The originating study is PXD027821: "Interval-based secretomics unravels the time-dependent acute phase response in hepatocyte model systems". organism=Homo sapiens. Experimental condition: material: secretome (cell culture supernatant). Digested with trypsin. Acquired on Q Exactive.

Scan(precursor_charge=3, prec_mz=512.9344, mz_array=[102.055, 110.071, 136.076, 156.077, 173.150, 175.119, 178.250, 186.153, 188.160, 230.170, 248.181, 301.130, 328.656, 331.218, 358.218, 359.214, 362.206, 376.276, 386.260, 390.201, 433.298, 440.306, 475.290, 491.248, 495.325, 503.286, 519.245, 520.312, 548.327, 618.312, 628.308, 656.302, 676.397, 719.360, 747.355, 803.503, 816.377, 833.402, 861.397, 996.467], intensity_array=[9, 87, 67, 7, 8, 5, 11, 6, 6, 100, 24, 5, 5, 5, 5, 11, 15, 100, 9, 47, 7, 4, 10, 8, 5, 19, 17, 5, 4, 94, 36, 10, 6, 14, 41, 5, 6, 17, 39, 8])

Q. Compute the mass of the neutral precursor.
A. Taking the proton mass 1.00728 off the m/z and then multiplying by 3 gives 1535.781 Da.

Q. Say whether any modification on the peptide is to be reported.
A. The answer is yes: a TMT 6/10/11-plex tag on the N-terminus, carbamidomethylation on C1 and a TMT 6/10/11-plex tag on K8.

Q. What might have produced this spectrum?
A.
1) [TMT6plex]-C[Carbamidomethyl]LDENYHK[TMT6plex] (very high, 99%)

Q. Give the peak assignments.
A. Imm-E (102.055) | Imm-H (110.071) | Imm-Y (136.076) | tag ion (230.170) | int. YH (301.130) | a1 (362.206) | y1 (376.276) | b1 (390.201) | a2 (475.290) | y2-H2O (495.325) | b2 (503.286) | b3 (618.312) | y3 (676.397) | a4 (719.360) | b4 (747.355) | a5 (833.402) | b5 (861.397)

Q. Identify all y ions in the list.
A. y1 and y3.

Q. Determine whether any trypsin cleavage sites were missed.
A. Missed sites: 0.

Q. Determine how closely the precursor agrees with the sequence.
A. With a calculated m/z of 512.9342, the error comes to +0.4 ppm.

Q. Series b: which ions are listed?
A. b1, b2, b3, b4 and b5.